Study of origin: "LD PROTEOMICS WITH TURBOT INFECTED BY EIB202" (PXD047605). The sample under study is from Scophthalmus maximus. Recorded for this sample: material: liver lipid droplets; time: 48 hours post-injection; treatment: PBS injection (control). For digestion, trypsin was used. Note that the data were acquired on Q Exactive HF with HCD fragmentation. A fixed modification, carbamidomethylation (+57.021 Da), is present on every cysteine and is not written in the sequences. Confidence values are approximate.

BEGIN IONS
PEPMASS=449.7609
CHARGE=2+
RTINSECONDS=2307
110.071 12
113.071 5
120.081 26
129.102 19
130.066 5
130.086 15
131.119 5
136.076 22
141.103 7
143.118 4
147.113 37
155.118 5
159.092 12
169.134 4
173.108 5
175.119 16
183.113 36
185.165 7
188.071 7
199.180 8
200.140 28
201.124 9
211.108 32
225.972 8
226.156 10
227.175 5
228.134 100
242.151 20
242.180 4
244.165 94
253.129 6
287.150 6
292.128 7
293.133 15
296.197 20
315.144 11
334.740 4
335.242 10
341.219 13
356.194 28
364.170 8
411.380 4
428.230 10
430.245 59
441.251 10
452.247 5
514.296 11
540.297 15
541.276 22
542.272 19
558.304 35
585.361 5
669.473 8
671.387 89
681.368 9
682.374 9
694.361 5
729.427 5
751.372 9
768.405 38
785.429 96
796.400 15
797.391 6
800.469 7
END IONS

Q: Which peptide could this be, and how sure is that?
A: LNIQWPK - 99%

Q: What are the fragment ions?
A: y1-H2O 129.102, y1-NH3 130.086, y1 147.113, immonium W 159.092, a2 200.140, b2-NH3 211.108, y2-H2O 226.156, b2 228.134, int(IQ) 242.151, y2 244.165, int(QW-CO) 287.150, int(QW) 315.144, b3 341.219, int(NIQ) 356.194, int(IQW) 428.230, y3 430.245, prec-NH3++ 441.251, b4-NH3 452.247, y4-H2O 540.297, y4-NH3 541.276, int(NIQW) 542.272, y4 558.304, y5 671.387, y6-NH3 768.405, y6 785.429

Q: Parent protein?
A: Frizzled 7a (F2P81_021052, A0A2U9C9K9), residues 135 to 141 (not unique: other genes encoding it, 1).

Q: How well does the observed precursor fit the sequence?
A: Calculated m/z: 449.7609; error: 0.0 ppm.

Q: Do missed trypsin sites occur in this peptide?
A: Count: 0.